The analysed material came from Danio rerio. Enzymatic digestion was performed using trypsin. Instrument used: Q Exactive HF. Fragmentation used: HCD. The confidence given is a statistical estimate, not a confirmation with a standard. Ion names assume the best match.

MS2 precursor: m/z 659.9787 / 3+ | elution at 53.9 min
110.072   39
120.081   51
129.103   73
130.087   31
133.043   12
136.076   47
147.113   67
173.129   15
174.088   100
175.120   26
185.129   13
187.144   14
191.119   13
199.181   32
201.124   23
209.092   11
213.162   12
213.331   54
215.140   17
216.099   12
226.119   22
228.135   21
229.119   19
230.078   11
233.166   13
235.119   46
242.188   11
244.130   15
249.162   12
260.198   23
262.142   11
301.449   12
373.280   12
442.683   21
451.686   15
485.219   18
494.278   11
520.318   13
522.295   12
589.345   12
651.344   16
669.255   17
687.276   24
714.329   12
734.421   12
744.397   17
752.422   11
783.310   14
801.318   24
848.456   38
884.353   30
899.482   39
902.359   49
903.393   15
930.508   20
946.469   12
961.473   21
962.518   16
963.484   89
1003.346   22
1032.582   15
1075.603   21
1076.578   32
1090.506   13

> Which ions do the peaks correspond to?
110.072 immonium H, 129.103 y1-H2O, 130.087 y1-NH3, 136.076 immonium Y, 147.113 y1, 187.144 y3++, 201.124 LD-CO internal, 215.140 TL internal, 216.099 NT internal, 229.119 LD internal, 230.078 DN internal, 235.119 b2, 242.188 y2-H2O, 260.198 y2, 373.280 y3, 442.683 b8-H2O++, 451.686 b8++, 485.219 b4, 520.318 y4, 669.255 b6-H2O, 687.276 b6, 734.421 y6, 783.310 b7-H2O, 801.318 b7, 848.456 y7, 884.353 b8-H2O, 899.482 y8-CH4SO, 902.359 b8, 946.469 y8-NH3, 963.484 y8, 1076.578 y9

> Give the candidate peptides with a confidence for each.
{"HPSYN[Deamidated]SNTLDNDVM[Oxidation]LIK": "probable"}

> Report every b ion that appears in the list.
b2, b4, b6, b7 and b8.

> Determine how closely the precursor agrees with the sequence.
theoretical_mz=659.9789; error=-0.3 ppm.